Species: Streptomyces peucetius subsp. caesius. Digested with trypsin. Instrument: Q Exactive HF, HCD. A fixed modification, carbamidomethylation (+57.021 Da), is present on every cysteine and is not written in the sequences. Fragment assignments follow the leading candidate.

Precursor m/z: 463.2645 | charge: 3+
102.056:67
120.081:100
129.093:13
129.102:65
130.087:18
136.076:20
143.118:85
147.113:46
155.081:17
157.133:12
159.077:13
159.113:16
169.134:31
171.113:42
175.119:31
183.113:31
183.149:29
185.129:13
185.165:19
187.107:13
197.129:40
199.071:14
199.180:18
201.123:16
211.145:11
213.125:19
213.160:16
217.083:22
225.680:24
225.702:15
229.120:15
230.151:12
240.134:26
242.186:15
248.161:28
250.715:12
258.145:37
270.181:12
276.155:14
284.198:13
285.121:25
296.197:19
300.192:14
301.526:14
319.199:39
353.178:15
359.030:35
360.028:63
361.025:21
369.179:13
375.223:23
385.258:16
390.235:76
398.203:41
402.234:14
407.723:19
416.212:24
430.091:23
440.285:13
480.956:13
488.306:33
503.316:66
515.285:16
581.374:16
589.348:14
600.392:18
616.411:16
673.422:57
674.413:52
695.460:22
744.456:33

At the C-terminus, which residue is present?
Lysine, written K.

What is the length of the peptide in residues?
The peptide is 15 residues long.

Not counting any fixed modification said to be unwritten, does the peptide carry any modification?
Modifications to report: none.

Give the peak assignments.
147.113 y1+; 248.161 y2+; 319.199 y3+; 390.235 y4+; 503.316 y5+; 616.411 y6+; 673.422 y7+; 744.456 y8+; 258.145 b3+; 416.212 b5+; 515.285 b6+; 129.102 y1-H2O+; 130.087 y1-NH3+; 187.107 y4-NH3++; 300.192 y6-NH3++; 240.134 b3-H2O+; 398.203 b5-H2O+; 230.151 a3+; 284.198 internal GLL; 102.056 E immonium

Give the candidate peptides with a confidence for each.
SGLSAVEAGLLAATK
Estimated confidence: near certain, 99%

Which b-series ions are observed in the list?
b3, b5 and b6.

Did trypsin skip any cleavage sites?
Zero.